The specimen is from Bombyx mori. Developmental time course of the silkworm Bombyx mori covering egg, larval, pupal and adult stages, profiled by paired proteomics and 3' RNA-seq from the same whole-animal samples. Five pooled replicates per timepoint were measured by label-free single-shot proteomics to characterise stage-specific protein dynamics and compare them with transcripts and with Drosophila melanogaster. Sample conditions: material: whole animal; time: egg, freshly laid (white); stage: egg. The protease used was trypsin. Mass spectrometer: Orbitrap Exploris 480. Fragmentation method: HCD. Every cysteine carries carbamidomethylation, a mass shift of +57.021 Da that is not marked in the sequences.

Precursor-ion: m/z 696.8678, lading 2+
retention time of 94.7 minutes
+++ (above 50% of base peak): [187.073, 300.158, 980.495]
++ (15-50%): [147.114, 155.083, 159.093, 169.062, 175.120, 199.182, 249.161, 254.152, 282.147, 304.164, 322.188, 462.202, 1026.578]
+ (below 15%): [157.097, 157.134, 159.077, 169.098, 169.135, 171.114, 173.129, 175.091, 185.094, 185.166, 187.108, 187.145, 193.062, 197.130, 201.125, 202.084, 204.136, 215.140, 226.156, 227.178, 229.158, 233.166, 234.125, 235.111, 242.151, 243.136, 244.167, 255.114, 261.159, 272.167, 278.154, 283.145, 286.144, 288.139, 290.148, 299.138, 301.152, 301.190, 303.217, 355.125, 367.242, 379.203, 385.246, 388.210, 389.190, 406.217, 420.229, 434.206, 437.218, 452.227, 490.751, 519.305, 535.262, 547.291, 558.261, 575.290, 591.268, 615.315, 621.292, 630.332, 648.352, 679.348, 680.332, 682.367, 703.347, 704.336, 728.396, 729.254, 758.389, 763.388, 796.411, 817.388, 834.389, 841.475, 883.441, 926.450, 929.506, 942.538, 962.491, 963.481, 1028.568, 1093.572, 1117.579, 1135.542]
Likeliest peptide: EGLIPSNYIQMK (near certain, 99%)
Mods: none; Formula: C62H101N15O19S; Calculated mass: 1391.7119 Da; Bond coverage: 10 of 11; Protein match: DRK (DRK, F2XHI6); Organism: Bombyx mori; Measured neutral mass: 1391.721 Da; Residues whose order the peaks leave open: E1-G2
Fragment ions: 147.11 is y1+, 278.15 is y2+, 406.22 is y3+, 519.31 is y4+, 682.37 is y5+, 796.41 is y6+, 883.44 is y7+, 980.50 is y8+, 490.75 is y8++, 1093.57 is y9+, 547.29 is y9++, 187.07 is b2+, 300.16 is b3+, 389.19 is y3-NH3+, 962.49 is y8-H2O+, 963.48 is y8-NH3+, 169.06 is b2-H2O+, 282.15 is b3-H2O+, 159.08 is a2+, 272.17 is a3+, 299.14 is int PSN, 462.20 is int PSNY, 575.29 is int PSNYI, 703.35 is int PSNYIQ